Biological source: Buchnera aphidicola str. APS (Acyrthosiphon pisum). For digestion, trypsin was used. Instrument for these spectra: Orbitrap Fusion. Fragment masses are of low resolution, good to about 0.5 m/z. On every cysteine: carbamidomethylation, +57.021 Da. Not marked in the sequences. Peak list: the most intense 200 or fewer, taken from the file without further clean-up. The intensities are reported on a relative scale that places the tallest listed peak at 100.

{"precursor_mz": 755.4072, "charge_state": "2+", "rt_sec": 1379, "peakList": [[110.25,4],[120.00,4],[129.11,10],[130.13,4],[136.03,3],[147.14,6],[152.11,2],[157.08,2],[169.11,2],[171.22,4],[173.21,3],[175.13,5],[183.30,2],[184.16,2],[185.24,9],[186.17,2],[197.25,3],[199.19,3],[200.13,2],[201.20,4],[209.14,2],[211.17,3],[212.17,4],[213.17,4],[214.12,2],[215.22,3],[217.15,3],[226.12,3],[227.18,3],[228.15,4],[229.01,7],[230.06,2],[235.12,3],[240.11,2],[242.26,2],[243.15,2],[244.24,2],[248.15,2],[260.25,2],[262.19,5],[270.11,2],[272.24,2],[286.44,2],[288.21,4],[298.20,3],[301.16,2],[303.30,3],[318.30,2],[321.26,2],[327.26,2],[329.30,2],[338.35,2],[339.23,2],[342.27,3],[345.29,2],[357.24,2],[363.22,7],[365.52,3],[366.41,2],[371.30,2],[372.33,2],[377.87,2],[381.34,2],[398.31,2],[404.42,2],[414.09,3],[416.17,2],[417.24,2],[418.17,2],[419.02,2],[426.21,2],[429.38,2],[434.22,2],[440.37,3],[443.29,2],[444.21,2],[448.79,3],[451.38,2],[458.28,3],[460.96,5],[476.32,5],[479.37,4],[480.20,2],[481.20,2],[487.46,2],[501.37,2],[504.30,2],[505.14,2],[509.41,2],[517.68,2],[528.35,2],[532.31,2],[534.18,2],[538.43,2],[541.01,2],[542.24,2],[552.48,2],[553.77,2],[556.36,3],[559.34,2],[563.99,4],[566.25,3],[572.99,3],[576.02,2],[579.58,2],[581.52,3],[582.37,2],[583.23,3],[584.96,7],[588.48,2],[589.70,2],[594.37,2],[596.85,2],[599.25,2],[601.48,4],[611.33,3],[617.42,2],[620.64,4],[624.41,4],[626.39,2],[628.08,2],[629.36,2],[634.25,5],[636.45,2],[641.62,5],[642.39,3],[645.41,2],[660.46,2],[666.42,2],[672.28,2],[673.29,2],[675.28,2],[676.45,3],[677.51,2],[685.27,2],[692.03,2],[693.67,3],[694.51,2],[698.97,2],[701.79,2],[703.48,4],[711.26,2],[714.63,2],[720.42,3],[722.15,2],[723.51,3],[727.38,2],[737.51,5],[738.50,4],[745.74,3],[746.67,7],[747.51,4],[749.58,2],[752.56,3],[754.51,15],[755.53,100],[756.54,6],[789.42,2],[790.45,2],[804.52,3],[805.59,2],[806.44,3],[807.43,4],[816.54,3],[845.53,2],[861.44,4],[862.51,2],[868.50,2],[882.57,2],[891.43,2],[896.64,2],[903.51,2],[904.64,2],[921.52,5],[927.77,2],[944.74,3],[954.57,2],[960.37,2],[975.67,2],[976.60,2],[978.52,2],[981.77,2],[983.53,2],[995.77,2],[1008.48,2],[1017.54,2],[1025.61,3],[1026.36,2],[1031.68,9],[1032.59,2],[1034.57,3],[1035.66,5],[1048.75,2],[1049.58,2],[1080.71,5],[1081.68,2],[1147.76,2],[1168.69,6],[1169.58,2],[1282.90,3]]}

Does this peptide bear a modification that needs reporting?
The answer is no.

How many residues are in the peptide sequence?
13 residues in total.

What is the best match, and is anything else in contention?
1. NNLHSQINIITDK: 99%

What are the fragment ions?
imm H 110.25, y1-H2O 129.11, y1 147.14, a2 201.20, b2-H2O 211.17, b2 229.01, y2 262.19, b3 342.27, y3 363.22, y4 476.32, b4 479.37, b5 566.25, y10^2 584.96, y11^2 641.62, y6 703.48, precursor-H2O^2 746.67, b7-H2O 789.42, b7-NH3 790.45, b7 807.43, y7 816.54, b8-H2O 903.51, b8 921.52, b9-NH3 1017.54, y9 1031.68, y9+i 1032.59, b9 1034.57, b10 1147.76, y10 1168.69, y10+i 1169.58

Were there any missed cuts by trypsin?
No, none.

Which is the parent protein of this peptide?
Trigger factor (tig, P57546), residues 273 to 285.

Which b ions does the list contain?
b2, b3, b4, b5, b7, b8, b9 and b10.